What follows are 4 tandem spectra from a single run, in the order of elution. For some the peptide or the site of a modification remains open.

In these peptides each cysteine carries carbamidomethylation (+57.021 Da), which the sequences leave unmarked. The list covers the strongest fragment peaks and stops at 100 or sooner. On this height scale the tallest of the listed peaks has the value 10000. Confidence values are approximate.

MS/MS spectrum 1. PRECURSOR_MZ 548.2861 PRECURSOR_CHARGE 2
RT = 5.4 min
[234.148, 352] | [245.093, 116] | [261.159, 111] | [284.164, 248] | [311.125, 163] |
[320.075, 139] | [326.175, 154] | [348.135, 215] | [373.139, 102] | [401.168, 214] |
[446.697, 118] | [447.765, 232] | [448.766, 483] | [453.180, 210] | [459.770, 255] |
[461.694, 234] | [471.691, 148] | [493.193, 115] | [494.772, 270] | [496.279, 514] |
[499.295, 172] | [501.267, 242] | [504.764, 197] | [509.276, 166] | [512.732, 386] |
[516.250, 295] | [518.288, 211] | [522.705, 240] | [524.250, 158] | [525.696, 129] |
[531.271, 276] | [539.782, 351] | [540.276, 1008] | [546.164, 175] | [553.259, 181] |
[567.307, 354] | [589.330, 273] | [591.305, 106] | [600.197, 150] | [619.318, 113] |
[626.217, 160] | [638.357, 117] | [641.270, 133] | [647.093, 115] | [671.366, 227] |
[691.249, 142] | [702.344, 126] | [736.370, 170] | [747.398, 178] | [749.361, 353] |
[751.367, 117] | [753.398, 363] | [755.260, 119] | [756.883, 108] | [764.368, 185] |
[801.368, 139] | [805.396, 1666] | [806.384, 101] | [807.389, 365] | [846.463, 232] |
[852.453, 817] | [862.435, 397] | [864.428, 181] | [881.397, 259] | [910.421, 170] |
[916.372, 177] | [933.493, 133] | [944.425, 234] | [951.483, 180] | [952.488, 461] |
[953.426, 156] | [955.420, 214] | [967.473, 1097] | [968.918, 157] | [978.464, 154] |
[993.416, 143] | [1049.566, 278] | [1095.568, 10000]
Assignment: KDVDAAYVSK
ID confidence: 0.70
Observed mass: 1094.558 Da
Peaks accounted for: {"y2": 234.15, "y5++": 284.16, "b3-NH3": 326.18, "y4": 496.28, "prec-NH3++": 539.78, "y5": 567.31, "y6": 638.36, "y7-NH3": 736.37, "y8": 852.45, "b8": 862.44, "y9": 967.47, "prec": 1095.57}

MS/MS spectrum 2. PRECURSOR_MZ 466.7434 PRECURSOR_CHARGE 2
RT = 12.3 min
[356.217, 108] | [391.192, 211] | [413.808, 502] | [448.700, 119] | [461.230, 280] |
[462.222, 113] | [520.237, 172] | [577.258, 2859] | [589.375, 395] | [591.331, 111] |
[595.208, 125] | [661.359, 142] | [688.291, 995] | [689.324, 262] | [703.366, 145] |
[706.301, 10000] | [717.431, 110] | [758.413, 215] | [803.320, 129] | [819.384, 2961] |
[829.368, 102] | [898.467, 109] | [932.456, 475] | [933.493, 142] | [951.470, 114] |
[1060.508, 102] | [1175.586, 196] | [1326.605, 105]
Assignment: LLEGEESR
ID confidence: 0.90
Observed mass: 931.472 Da
Peaks accounted for: {"b3": 356.22, "y3": 391.19, "y4": 520.24, "y5": 577.26, "y6-H2O": 688.29, "y6": 706.30, "y7": 819.38}

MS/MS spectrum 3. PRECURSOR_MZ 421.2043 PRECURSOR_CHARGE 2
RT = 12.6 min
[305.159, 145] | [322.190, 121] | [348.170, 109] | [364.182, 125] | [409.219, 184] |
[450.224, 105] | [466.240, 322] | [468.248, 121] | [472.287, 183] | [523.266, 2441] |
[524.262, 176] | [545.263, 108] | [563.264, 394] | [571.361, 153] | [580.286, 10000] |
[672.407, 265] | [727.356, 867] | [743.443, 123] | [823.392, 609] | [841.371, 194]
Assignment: NFGHPGGR
ID confidence: 0.40
Observed mass: 840.394 Da
Peaks accounted for: {"y7++": 364.18, "y5": 523.27, "y6-NH3": 563.26, "y6": 580.29, "y7": 727.36}

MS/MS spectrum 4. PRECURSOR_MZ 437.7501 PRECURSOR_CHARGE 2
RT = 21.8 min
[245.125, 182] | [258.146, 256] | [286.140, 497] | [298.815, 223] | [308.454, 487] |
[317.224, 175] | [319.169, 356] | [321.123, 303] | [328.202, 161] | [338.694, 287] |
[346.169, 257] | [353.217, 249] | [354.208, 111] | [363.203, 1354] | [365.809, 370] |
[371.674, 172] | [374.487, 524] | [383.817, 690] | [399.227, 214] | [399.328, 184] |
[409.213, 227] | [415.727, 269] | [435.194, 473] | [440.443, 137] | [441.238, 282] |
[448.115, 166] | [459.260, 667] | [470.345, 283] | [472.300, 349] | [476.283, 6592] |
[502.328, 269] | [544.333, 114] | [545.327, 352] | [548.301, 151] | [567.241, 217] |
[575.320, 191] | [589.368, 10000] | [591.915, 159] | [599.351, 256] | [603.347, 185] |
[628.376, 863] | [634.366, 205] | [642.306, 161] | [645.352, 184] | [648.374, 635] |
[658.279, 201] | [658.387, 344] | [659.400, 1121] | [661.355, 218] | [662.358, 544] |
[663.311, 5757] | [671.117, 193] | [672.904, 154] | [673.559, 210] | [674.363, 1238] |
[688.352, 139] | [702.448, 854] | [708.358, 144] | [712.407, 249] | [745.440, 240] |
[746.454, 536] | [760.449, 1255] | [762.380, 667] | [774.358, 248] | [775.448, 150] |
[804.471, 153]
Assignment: DGLILTSR
ID confidence: 0.55
Observed mass: 873.486 Da
Peaks accounted for: {"y2-NH3": 245.13, "a3": 258.15, "b3": 286.14, "y3-NH3": 346.17, "y3": 363.20, "b4": 399.23, "y4-NH3": 459.26, "y4": 476.28, "y5": 589.37, "y6": 702.45}

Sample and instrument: Proteins were subjected to digestion with trypsin. These spectra were measured on timsTOF Pro.